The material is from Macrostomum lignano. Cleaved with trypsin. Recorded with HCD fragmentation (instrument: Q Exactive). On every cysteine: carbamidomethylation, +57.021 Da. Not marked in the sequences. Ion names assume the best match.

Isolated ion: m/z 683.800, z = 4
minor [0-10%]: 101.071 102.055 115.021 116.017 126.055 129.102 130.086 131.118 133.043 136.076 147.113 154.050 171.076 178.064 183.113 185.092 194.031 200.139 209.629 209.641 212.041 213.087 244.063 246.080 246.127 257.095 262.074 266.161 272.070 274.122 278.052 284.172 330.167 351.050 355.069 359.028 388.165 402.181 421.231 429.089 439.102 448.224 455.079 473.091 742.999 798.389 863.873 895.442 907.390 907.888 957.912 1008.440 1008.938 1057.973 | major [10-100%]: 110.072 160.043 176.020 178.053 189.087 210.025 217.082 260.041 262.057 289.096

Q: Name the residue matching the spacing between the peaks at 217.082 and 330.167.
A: gap=113.085; residue=leucine or isoleucine (L/I); residue mass=113.084

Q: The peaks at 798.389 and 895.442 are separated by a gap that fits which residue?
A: Observed difference: 97.053. Matching residue: proline (P). Residue mass: 97.053.

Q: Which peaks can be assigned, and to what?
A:
147.11 y1 +K
284.17 y2 +H
421.23 y3 +H
798.39 y6 +DYV
895.44 y7 +P
448.22 y7++
863.87 y13++
907.39 y14++ +S
957.91 y15++ +T
1008.44 y16++ +T
1057.97 y17++ +V
217.08 b2 +SE
330.17 b3 +L
129.10 y1-H2O
130.09 y1-NH3
266.16 y2-H2O
189.09 a2
388.17 internal CQV
402.18 internal LCQ
101.07 imm Q
102.06 imm E
110.07 imm H
133.04 imm C(cam)
136.08 imm Y
907.89 y14++ 13C
1008.94 y16++ 13C

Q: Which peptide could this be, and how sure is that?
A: SELCQVTTSPRCECEPDYVHHK [near certain]

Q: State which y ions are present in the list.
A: y1, y2, y3, y6, y7, y13, y14, y15, y16 and y17.

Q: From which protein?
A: VWFD domain-containing protein (A0A1I8IQU4), residues 152 to 173 (not unique: other genes encoding it, 3).